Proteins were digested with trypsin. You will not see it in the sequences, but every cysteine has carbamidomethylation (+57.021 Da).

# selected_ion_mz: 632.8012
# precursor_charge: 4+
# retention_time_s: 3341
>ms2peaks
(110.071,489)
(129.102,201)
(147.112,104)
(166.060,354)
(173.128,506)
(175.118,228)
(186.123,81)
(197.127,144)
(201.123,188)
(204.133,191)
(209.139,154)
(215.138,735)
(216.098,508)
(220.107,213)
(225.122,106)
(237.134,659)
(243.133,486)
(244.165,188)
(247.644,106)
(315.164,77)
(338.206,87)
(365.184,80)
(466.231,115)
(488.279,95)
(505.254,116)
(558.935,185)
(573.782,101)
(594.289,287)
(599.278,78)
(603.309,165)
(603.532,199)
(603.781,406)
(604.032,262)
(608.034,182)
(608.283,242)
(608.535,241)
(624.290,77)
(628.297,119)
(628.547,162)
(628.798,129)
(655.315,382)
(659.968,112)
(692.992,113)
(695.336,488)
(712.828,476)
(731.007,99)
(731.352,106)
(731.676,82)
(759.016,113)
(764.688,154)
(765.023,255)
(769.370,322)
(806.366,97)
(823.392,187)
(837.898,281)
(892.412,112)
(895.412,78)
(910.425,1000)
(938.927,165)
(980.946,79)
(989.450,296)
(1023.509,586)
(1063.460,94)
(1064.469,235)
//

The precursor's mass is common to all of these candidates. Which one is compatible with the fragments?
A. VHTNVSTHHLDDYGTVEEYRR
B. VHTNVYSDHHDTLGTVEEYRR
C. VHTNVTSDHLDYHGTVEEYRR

C, sequence VHTNVTSDHLDYHGTVEEYRR. Counting the matched b and y ions gives 10 for A, 9 for B and 17 for C.

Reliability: confident
Matched peaks: 175.12 [y1 +R], 247.64 [y3++ +YR], 505.25 [y8++], 573.78 [y9++ +H], 655.32 [y10++ +Y], 712.83 [y11++ +D], 769.37 [y12++ +L], 837.90 [y13++ +H], 558.94 [y13+++], 895.41 [y14++ +D], 938.93 [y15++ +S], 989.45 [y16++ +T], 659.97 [y16+++], 692.99 [y17+++ +V], 731.01 [y18+++ +N], 764.69 [y19+++ +T], 608.03 [y20++++ +H], 237.13 [b2 +VH], 980.95 [y16-NH3++], 209.14 [a2], 628.30 [prec-H2O++++], 628.55 [prec-NH3++++], 315.16 [internal-TNV], 110.07 [imm(H)], 608.28 [y20++++ iso1], 608.54 [y20++++ iso2], 628.80 [prec-NH3++++ iso1], 765.02 [y19+++ iso1]